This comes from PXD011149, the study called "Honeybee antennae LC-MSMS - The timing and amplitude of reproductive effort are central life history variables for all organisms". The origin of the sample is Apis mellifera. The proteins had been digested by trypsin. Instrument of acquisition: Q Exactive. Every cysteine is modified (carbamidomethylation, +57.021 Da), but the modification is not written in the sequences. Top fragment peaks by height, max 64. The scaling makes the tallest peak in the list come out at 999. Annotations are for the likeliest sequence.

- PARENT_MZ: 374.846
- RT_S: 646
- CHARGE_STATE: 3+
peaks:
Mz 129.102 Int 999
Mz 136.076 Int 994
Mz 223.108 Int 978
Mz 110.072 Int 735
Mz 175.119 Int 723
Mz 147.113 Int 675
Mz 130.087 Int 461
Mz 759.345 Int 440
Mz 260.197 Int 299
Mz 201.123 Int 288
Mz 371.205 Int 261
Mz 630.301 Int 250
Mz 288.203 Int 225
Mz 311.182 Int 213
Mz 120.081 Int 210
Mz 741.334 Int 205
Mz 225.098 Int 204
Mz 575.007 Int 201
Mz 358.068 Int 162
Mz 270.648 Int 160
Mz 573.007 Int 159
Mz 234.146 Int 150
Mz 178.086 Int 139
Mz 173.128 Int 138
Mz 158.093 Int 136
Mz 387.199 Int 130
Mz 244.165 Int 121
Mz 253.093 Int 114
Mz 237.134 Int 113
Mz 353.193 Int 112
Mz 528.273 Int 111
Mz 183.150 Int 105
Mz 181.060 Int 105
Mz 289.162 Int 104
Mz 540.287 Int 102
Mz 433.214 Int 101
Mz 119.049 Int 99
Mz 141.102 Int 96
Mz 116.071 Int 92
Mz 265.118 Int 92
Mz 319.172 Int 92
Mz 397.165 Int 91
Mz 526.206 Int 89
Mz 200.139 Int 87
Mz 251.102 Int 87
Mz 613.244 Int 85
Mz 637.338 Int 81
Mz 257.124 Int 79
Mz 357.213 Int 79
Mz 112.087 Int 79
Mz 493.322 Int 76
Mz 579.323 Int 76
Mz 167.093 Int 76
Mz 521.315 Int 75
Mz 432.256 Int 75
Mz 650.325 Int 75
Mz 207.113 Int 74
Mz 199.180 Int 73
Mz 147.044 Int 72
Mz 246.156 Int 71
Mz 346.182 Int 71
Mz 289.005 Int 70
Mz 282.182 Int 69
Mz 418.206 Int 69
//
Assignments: 129.102 y1-H2O; 136.076 immonium Y; 110.072 immonium H; 147.113 y1; 130.087 y1-NH3; 759.345 y6; 201.123 b2; 371.205 y3; 630.301 y5; 741.334 y6-H2O; 234.146 y2; 173.128 a2; 353.193 y3-H2O; 397.165 int(CVH); 526.206 int(ECVH)
Possible sequences: {"ISYECVHSK": "confident"}
PTMs: only the fixed ones
Intensity explained: 46%
Backbone bonds with an ion: 6 of 8
Order taken from the database: I1-S2, C5-V6